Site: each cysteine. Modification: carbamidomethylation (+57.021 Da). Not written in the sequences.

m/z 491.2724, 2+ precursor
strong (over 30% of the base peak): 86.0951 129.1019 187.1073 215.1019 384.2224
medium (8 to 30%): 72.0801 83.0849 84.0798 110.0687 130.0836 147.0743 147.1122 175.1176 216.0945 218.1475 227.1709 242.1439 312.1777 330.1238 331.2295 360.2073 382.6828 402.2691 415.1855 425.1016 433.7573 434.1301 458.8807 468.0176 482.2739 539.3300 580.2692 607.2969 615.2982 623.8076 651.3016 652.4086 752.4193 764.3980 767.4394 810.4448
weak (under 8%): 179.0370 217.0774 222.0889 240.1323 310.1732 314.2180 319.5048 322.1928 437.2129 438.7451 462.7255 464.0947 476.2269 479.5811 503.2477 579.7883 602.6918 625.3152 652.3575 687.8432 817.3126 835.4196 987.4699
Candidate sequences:
  DVDLHALAK, probability 0.99
Theoretical neutral mass: 980.5291 Da
Intensity explained: 57%
Backbone bonds with an ion: 8 of 8
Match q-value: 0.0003
Measured neutral mass: 980.530 Da
Stretches of unproven order: none
Ion assignments: Imm-V (72.08), Imm-K-NH3 (84.08), Imm-L/I (86.10), Imm-H (110.07), y1-H2O (129.10), y1 (147.11), a2 (187.11), b2 (215.10), y2 (218.15), b3 (330.12), y3 (331.23), y7++ (384.22), y4 (402.27), y8++ (433.76), internal-DLHA (437.21), prec-H2O++ (482.27), y5 (539.33), b5 (580.27), b6 (651.30), y6 (652.41), b7 (764.40), y7 (767.44), b8 (835.42)

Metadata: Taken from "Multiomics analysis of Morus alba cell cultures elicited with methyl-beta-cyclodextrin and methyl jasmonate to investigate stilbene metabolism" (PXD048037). In terms of species, the sample is from Morus alba. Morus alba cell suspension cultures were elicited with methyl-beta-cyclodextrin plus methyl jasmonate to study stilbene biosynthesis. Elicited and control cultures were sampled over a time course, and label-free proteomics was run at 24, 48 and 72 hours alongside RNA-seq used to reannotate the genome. Sample details: material: suspension culture cells; extract: total protein, phenol extraction, tryptic digest. Digestion of the proteins employed trypsin. Spectra were recorded on 6550 iFunnel Q-TOF LC/MS using CID fragmentation.